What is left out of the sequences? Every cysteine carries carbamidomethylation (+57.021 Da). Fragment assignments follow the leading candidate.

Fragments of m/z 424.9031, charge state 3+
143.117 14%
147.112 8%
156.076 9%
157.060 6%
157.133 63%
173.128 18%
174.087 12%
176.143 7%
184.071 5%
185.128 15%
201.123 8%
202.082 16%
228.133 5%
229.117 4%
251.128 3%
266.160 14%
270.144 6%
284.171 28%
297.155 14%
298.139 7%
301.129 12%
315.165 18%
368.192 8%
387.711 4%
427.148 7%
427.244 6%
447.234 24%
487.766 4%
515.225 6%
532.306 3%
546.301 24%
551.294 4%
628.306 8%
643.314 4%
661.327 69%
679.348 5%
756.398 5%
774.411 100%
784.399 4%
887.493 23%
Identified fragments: 147.11 = y1, 284.17 = y2, 447.23 = y3, 546.30 = y4, 661.33 = y5, 774.41 = y6, 387.71 = y6^2+, 887.49 = y7, 487.77 = y8^2+, 185.13 = b2, 266.16 = y2-18, 643.31 = y5-18, 756.40 = y6-18, 368.19 = b4-18, 157.13 = a2, 173.13 = int SI-28, 174.09 = int NS-28, 184.07 = int NS-18, 201.12 = int SI, 202.08 = int NS, 228.13 = int LN, 229.12 = int ID, 297.16 = int LNS-18, 301.13 = int YH, 315.17 = int LNS, 515.23 = int DVYH
Putative peptide: ALNSIIDVYHK, probability 99%
Modified residues: none | Formula: C58H93N15O17 | Intensity explained: 86% | Cleavages seen: 9 of 10 | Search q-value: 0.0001 | Protein: Protein S100-A8 (S100A8, P05109) | Location: 8-18 | Species: Homo sapiens | Observed mass: 1271.687 Da | Residues the ladder does not order: A1-L2

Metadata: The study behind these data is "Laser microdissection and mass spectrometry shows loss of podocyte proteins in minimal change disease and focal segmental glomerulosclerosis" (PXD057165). The sample under study is from Homo sapiens. The sample: material: kidney glomeruli (laser-microdissected, FFPE biopsy); clinical group: control (time zero kidney transplant). Protease for the digest: trypsin. Acquisition was done on Q Exactive.